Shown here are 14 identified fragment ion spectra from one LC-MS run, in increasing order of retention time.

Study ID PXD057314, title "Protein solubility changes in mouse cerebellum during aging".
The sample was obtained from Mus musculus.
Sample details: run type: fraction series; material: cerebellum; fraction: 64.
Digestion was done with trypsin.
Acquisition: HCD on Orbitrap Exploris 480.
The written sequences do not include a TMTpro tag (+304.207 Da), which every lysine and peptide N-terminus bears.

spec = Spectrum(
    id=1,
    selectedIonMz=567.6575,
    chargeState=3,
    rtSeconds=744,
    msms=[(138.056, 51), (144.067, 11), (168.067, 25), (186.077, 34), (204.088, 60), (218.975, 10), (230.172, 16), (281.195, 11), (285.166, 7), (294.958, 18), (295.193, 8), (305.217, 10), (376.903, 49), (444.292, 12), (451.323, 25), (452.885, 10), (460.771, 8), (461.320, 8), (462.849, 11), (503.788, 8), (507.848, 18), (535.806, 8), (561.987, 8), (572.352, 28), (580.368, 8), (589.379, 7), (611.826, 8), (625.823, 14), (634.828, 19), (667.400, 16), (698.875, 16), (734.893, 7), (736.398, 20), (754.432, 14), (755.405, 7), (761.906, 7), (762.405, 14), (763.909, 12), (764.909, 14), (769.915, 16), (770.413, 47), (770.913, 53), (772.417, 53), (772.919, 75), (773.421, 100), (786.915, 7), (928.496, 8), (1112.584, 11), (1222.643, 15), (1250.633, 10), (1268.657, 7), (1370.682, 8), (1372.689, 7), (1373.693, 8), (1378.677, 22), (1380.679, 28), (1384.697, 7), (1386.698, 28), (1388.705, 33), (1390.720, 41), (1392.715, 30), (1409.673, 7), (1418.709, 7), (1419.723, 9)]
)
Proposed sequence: RQPSSSSSEK (0.90)
Assigned peaks: b2++ at 295.193 | cleaved tag at 305.217 | y1+ at 451.323 | b1+ at 461.320 | parent-NH3+++ at 561.987 | b2-NH3+ at 572.352 | y2+ at 580.368 | b2+ at 589.379 | y9-H2O++ at 611.826 | b9++ at 625.823 | y3+ at 667.400 | y4+ at 754.432 | y6+ at 928.496 | y8+ at 1112.584 | y9-H2O+ at 1222.643 | b9+ at 1250.633

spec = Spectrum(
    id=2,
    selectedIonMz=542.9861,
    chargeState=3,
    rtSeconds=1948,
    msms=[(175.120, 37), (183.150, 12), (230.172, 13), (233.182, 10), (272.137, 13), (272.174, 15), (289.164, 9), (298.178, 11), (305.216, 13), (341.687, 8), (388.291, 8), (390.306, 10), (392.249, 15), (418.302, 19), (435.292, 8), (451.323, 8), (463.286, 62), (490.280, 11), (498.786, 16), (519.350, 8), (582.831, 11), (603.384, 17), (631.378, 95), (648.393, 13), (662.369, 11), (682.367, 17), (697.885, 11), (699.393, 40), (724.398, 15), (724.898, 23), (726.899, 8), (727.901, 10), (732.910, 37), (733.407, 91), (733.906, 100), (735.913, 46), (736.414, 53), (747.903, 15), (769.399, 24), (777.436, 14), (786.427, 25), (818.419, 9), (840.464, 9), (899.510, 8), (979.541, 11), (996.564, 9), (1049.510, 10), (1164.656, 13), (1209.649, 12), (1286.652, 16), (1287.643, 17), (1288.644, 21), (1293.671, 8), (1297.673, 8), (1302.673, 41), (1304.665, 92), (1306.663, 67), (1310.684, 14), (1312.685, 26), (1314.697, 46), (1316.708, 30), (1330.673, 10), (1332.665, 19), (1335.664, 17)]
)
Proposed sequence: LTEEEKNR (0.90)
Assigned peaks: y1+ at 175.120 | y2-NH3+ at 272.137 | y2+ at 289.164 | cleaved tag at 305.216 | a1+ at 390.306 | b1+ at 418.302 | y5++ at 490.280 | b2+ at 519.350 | b3+ at 648.393 | b4+ at 777.436 | y7+ at 1209.649

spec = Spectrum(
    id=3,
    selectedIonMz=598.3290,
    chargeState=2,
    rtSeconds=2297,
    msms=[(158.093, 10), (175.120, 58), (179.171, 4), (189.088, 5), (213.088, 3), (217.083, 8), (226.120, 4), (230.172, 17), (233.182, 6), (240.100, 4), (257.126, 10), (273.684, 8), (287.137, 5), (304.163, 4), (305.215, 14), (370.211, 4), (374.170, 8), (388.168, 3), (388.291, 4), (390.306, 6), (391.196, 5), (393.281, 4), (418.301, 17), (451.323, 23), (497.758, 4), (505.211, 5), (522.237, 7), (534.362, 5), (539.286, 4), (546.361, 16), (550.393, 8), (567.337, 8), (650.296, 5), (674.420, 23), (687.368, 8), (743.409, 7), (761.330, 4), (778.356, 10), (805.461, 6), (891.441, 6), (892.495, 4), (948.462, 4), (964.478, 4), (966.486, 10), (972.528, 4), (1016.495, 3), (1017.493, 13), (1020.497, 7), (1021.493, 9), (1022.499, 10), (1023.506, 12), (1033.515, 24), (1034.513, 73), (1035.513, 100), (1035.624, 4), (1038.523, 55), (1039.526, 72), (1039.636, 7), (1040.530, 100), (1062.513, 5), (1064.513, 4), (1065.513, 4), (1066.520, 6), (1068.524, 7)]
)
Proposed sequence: LQQMSER (0.99)
Assigned peaks: y1-NH3+ at 158.093 | y1+ at 175.120 | y2-NH3+ at 287.137 | y2+ at 304.163 | cleaved tag at 305.215 | y3-NH3+ at 374.170 | QQM internal at 388.168 | a1+ at 390.306 | y3+ at 391.196 | b1+ at 418.301 | y4-NH3+ at 505.211 | y4+ at 522.237 | b2+ at 546.361 | y5+ at 650.296 | b3+ at 674.420 | y6-NH3+ at 761.330 | y6+ at 778.356 | b4+ at 805.461 | b5+ at 892.495

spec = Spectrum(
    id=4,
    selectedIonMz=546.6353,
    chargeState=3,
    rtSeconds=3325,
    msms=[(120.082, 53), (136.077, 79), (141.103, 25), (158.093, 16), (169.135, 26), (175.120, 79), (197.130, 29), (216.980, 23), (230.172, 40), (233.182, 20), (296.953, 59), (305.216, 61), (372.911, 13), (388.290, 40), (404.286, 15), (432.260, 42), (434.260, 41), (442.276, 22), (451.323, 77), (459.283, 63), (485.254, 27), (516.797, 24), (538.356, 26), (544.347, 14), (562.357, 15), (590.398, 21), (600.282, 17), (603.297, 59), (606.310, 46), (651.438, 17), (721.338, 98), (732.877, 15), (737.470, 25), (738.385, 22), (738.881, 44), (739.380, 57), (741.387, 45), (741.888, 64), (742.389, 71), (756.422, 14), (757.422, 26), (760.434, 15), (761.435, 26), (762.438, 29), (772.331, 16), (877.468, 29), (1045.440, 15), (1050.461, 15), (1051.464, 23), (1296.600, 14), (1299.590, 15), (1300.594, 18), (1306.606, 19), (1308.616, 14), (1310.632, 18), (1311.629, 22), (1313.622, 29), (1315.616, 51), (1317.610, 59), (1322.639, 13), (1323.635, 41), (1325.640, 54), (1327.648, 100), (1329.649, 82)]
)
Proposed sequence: EGDDYFRK (0.95)
Assigned peaks: imm(F) at 120.082 | imm(Y) at 136.077 | cleaved tag at 305.216 | b1+ at 434.260 | y1+ at 451.323 | y4++ at 459.283 | y5++ at 516.797 | y2-NH3+ at 590.398 | b3+ at 606.310 | b4+ at 721.338 | y3-NH3+ at 737.470

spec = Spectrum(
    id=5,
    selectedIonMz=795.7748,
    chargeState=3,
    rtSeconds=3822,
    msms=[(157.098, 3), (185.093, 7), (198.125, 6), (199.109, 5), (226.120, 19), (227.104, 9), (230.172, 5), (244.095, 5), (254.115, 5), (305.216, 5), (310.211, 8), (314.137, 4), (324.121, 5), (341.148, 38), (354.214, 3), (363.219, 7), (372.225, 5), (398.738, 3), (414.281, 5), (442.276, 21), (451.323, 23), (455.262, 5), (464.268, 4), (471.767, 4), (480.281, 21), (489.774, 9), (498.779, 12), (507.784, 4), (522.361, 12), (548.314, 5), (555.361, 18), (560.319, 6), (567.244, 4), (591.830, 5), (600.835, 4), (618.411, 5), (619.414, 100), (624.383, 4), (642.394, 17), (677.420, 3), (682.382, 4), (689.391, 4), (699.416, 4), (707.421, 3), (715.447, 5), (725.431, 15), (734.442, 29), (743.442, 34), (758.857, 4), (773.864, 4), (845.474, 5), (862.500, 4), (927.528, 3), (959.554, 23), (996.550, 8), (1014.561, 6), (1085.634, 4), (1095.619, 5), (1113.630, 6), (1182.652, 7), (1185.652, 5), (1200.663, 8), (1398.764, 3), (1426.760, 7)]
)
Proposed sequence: HLSTPSSVSPEPQDPAK (0.99)
Assigned peaks: PS-CO internal at 157.098 | PS internal at 185.093 | PQ-CO internal at 198.125 | TP internal at 199.109 | PQ internal at 226.120 | PE internal at 227.104 | QD internal at 244.095 | cleaved tag at 305.216 | y3++ at 310.211 | SPE internal at 314.137 | PQD internal at 341.148 | b4-H2O++ at 363.219 | b4++ at 372.225 | a1+ at 414.281 | b1+ at 442.276 | y1+ at 451.323 | b6-H2O++ at 455.262 | b6++ at 464.268 | y6-NH3++ at 471.767 | y6++ at 480.281 | b7-H2O++ at 498.779 | b7++ at 507.784 | y2+ at 522.361 | b8-H2O++ at 548.314 | b2+ at 555.361 | PEPQD internal at 567.244 | b9-H2O++ at 591.830 | b9++ at 600.835 | y3+ at 619.414 | b3-H2O+ at 624.383 | b3+ at 642.394 | a4+ at 715.447 | b4-H2O+ at 725.431 | y4+ at 734.442 | b4+ at 743.442 | y5-NH3+ at 845.474 | y5+ at 862.500 | b6+ at 927.528 | y6+ at 959.554 | b7-H2O+ at 996.550 | b7+ at 1014.561 | a8+ at 1085.634 | b8-H2O+ at 1095.619 | b8+ at 1113.630 | b9-H2O+ at 1182.652 | y8+ at 1185.652 | b9+ at 1200.663 | a11+ at 1398.764 | b11+ at 1426.760

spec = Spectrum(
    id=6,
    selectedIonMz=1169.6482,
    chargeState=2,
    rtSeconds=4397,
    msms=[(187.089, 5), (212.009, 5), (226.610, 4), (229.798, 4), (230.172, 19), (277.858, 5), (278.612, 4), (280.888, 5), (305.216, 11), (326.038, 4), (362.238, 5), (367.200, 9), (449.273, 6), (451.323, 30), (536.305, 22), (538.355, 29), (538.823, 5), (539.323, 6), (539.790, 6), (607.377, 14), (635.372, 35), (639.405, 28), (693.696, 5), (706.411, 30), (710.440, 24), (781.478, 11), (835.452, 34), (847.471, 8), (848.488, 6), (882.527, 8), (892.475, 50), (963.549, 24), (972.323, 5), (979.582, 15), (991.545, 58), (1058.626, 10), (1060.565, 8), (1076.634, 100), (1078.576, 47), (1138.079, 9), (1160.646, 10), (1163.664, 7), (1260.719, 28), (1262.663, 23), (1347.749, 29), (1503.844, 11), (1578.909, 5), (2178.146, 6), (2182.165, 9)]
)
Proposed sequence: GSSVAEGVSPSPPTAATSK (0.99)
Assigned peaks: cleaved tag at 305.216 | b1+ at 362.238 | PPTA internal at 367.200 | b2+ at 449.273 | y1+ at 451.323 | b3+ at 536.305 | y2+ at 538.355 | a4+ at 607.377 | b4+ at 635.372 | y3+ at 639.405 | b5+ at 706.411 | y4+ at 710.440 | y5+ at 781.478 | b6+ at 835.452 | y6+ at 882.527 | b7+ at 892.475 | a8+ at 963.549 | y7+ at 979.582 | b8+ at 991.545 | y8-H2O+ at 1058.626 | b9-H2O+ at 1060.565 | y8+ at 1076.634 | b9+ at 1078.576 | parent-H2O++ at 1160.646 | y9+ at 1163.664 | y10+ at 1260.719 | b11+ at 1262.663 | y11+ at 1347.749 | y13+ at 1503.844

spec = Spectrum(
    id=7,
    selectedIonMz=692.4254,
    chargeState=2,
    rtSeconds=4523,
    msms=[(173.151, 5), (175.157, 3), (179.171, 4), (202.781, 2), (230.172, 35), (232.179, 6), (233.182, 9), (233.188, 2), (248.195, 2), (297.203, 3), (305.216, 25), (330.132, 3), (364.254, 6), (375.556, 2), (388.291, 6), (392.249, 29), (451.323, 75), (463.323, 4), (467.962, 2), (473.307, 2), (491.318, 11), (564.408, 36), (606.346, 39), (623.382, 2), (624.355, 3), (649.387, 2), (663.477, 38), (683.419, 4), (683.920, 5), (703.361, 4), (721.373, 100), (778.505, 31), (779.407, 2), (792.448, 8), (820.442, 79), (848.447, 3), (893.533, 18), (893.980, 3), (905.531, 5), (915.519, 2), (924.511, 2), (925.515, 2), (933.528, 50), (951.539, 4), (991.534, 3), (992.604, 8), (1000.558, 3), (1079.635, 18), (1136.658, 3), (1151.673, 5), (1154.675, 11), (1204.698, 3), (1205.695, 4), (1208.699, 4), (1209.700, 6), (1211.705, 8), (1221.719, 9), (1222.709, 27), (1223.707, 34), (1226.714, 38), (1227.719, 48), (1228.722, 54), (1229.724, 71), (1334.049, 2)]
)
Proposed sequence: SVDDVIK (0.99)
Assigned peaks: cleaved tag at 305.216 | VDD internal at 330.132 | a1+ at 364.254 | b1+ at 392.249 | y1+ at 451.323 | a2+ at 463.323 | b2-H2O+ at 473.307 | b2+ at 491.318 | y2+ at 564.408 | b3+ at 606.346 | y3+ at 663.477 | parent-H2O++ at 683.419 | parent-H2O++ 13C at 683.920 | b4-H2O+ at 703.361 | b4+ at 721.373 | y4+ at 778.505 | a5+ at 792.448 | b5+ at 820.442 | y5+ at 893.533 | a6+ at 905.531 | b6-H2O+ at 915.519 | b6+ at 933.528 | y6+ at 992.604

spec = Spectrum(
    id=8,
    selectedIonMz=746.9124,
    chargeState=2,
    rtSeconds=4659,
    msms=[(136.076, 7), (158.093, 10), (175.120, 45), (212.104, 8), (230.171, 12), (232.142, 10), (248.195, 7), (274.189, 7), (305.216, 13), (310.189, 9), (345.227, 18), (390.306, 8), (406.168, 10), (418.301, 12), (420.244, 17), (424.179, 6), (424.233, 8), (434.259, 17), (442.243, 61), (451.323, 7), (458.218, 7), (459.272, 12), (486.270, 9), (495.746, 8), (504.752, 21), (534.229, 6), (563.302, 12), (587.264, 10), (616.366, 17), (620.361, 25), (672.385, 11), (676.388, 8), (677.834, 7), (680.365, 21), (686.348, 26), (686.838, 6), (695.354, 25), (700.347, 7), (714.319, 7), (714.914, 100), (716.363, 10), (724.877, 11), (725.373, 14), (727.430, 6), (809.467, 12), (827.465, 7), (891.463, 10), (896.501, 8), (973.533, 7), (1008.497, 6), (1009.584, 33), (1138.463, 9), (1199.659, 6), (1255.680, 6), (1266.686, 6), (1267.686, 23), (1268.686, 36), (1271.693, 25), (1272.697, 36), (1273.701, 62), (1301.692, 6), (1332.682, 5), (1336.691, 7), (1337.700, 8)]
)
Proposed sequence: DLSPQQM(+15.99)VVR (0.90)
Assigned peaks: y1-NH3+ at 158.093 | y1+ at 175.120 | y2+ at 274.189 | cleaved tag at 305.216 | b1+ at 420.244 | b3+ at 620.361 | parent-CH4SO++ at 714.914 | y7-CH4SO+ at 809.467 | b5-H2O+ at 827.465 | y8-CH4SO+ at 896.501 | b6+ at 973.533 | y9-CH4SO+ at 1009.584 | b9-NH3+ at 1301.692

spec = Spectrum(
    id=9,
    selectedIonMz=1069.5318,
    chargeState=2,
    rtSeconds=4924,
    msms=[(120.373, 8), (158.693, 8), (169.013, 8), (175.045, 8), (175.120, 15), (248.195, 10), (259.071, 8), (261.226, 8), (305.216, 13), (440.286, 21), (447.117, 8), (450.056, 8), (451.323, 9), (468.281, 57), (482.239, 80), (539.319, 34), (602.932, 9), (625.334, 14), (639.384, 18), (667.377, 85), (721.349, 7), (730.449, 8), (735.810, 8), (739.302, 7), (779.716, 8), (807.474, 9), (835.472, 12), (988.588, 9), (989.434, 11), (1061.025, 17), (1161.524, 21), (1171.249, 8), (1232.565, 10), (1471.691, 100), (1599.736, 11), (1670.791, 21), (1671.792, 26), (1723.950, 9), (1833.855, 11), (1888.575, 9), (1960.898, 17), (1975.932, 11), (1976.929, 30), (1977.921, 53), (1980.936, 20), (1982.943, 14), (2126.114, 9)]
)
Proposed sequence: YAQPAAATAAAYSDSYGR (0.99)
Assigned peaks: y1+ at 175.120 | cleaved tag at 305.216 | a1+ at 440.286 | b1+ at 468.281 | y4+ at 482.239 | b2+ at 539.319 | a3+ at 639.384 | b3+ at 667.377 | a5+ at 807.474 | b5+ at 835.472 | y9+ at 989.434 | parent-NH3++ at 1061.025 | y11+ at 1161.524 | y12+ at 1232.565 | y15+ at 1471.691 | y16+ at 1599.736 | y17+ at 1670.791 | y17+ 13C at 1671.792

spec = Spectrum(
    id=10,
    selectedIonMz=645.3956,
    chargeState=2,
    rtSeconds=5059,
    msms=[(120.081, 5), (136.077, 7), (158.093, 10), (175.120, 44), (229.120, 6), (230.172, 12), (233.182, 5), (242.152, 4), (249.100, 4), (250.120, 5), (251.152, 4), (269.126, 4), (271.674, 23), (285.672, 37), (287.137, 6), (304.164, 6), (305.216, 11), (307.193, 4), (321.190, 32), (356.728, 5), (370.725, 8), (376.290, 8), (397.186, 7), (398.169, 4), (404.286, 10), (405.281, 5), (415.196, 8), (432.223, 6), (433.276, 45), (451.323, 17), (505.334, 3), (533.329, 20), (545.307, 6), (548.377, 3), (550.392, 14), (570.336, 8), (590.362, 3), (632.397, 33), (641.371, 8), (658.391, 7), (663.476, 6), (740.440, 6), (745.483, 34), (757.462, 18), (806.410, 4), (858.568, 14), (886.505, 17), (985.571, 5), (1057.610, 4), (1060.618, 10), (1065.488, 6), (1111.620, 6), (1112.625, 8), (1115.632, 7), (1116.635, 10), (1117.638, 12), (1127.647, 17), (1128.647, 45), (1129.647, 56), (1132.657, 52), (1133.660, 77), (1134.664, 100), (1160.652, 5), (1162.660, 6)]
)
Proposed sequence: VEVIIQER (0.99)
Assigned peaks: y1-NH3+ at 158.093 | y1+ at 175.120 | y2-NH3+ at 287.137 | y2+ at 304.164 | cleaved tag at 305.216 | y5-NH3++ at 321.190 | y6-NH3++ at 370.725 | a1+ at 376.290 | b1+ at 404.286 | y3-NH3+ at 415.196 | y3+ at 432.223 | a2+ at 505.334 | b2+ at 533.329 | y4+ at 545.307 | b3+ at 632.397 | y5-NH3+ at 641.371 | y5+ at 658.391 | y6-NH3+ at 740.440 | b4+ at 745.483 | y6+ at 757.462 | b5+ at 858.568 | y7+ at 886.505

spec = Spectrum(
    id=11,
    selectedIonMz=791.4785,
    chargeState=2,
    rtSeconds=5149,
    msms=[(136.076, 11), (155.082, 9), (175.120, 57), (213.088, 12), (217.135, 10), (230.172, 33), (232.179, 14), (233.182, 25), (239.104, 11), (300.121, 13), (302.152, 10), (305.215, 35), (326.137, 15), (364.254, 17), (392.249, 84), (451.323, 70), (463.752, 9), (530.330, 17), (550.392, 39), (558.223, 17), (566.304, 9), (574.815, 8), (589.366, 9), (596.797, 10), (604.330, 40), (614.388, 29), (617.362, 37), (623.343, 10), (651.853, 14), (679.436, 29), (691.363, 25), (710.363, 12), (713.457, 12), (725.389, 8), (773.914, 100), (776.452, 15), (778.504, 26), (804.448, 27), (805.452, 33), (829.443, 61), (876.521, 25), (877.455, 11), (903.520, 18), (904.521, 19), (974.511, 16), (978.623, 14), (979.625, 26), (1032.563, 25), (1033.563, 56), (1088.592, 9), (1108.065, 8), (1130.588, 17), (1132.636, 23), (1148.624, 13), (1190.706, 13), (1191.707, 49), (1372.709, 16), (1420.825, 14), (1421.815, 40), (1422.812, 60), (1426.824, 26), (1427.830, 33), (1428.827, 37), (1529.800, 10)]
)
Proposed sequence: SPDSIVEVK (0.99)
Assigned peaks: PDS internal at 300.121 | cleaved tag at 305.215 | a1+ at 364.254 | b1+ at 392.249 | y1+ at 451.323 | y2+ at 550.392 | b3+ at 604.330 | y3+ at 679.436 | b4+ at 691.363 | a5+ at 776.452 | y4+ at 778.504 | b5+ at 804.448 | b6+ at 903.520 | b6+ 13C at 904.521 | y6+ at 978.623 | b7+ at 1032.563 | y8+ at 1190.706

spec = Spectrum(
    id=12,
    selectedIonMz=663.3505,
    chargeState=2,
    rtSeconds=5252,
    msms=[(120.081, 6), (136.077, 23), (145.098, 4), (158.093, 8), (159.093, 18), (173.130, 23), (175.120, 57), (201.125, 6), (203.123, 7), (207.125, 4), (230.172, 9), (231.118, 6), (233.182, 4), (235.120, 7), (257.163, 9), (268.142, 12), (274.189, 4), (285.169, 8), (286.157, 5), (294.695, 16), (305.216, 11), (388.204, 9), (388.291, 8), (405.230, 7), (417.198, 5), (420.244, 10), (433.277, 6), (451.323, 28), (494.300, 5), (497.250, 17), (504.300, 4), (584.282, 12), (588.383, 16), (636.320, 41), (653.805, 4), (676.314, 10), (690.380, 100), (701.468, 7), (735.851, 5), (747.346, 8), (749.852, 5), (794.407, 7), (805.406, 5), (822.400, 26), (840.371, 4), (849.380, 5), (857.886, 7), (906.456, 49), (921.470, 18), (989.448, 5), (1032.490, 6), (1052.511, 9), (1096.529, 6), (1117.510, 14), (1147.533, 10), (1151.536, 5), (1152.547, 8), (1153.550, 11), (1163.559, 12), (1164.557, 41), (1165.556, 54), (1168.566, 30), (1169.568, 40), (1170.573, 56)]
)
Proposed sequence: DTDWVMVR (0.99)
Assigned peaks: y1-NH3+ at 158.093 | imm(W) at 159.093 | y1+ at 175.120 | y2-NH3+ at 257.163 | y2+ at 274.189 | cleaved tag at 305.216 | y3-NH3+ at 388.204 | y3+ at 405.230 | WVM internal at 417.198 | b1+ at 420.244 | y4+ at 504.300 | b3+ at 636.320 | y5+ at 690.380 | a4+ at 794.407 | y6+ at 805.406 | b4+ at 822.400 | y7+ at 906.456 | b5+ at 921.470 | b6+ at 1052.511

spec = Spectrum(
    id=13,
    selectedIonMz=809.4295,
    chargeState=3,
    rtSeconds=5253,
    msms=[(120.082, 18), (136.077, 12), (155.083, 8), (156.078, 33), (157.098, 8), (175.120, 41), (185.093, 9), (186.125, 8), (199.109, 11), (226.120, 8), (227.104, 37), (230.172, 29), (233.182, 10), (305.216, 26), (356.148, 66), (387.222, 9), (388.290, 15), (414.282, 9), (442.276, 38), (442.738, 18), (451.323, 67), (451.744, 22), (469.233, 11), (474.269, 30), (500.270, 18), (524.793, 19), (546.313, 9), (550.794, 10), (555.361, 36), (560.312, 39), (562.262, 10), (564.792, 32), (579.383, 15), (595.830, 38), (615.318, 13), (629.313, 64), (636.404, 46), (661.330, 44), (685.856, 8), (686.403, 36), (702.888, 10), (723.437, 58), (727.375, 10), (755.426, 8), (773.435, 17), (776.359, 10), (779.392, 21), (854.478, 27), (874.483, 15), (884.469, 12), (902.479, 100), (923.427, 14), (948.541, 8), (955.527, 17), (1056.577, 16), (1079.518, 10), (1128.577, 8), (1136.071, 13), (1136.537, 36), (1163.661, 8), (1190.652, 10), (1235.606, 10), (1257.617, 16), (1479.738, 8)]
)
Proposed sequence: HIMSEPEEITTMSGQK (0.99)
Assigned peaks: EP-CO internal at 199.109 | EP internal at 227.104 | cleaved tag at 305.216 | EPE internal at 356.148 | b4++ at 387.222 | a1+ at 414.282 | b1+ at 442.276 | b5-H2O++ at 442.738 | y1+ at 451.323 | b5++ at 451.744 | PEEI internal at 469.233 | b6++ at 500.270 | b2+ at 555.361 | b7++ at 564.792 | y2+ at 579.383 | b8++ at 629.313 | y3+ at 636.404 | b9++ at 685.856 | b3+ at 686.403 | y4+ at 723.437 | b10-H2O++ at 727.375 | b4-H2O+ at 755.426 | b4+ at 773.435 | y5+ at 854.478 | a5+ at 874.483 | b5-H2O+ at 884.469 | b5+ at 902.479 | y6+ at 955.527 | y7+ at 1056.577 | b7+ at 1128.577 | b8+ at 1257.617

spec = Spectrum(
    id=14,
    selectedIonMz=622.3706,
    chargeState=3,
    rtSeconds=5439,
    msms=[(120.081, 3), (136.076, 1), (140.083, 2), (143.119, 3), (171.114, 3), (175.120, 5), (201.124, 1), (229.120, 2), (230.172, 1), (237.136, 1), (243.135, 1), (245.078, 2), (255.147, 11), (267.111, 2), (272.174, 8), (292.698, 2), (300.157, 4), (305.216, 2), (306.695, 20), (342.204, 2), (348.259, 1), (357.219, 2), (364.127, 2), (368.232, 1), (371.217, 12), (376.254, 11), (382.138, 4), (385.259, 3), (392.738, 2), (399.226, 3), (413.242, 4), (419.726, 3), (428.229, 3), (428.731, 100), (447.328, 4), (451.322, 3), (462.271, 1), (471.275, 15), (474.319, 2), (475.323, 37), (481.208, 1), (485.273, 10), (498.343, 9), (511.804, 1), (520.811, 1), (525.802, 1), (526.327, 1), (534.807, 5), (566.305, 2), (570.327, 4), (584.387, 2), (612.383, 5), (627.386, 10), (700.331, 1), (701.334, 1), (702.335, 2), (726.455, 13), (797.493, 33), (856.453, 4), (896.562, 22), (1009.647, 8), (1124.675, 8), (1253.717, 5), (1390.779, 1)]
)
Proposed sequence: AVHEDIVAVELLPR (0.99)
Assigned peaks: VA-CO internal at 143.119 | VA internal at 171.114 | y1+ at 175.120 | DI-CO internal at 201.124 | DI internal at 229.120 | VH internal at 237.136 | EL internal at 243.135 | ED internal at 245.078 | y2-NH3+ at 255.147 | HE internal at 267.111 | y2+ at 272.174 | AVE internal at 300.157 | cleaved tag at 305.216 | b3++ at 306.695 | VEL internal at 342.204 | a1+ at 348.259 | HED-H2O internal at 364.127 | y3-NH3+ at 368.232 | b4++ at 371.217 | b1+ at 376.254 | HED internal at 382.138 | y3+ at 385.259 | DIVA internal at 399.226 | AVEL internal at 413.242 | b5-H2O++ at 419.726 | b5++ at 428.731 | a2+ at 447.328 | b2+ at 475.323 | VHED internal at 481.208 | b6++ at 485.273 | y4+ at 498.343 | b7-H2O++ at 525.802 | b7++ at 534.807 | b8++ at 570.327 | a3+ at 584.387 | b3+ at 612.383 | y5+ at 627.386 | y6+ at 726.455 | y7+ at 797.493 | b5+ at 856.453 | y8+ at 896.562 | y9+ at 1009.647 | y10+ at 1124.675 | y11+ at 1253.717 | y12+ at 1390.779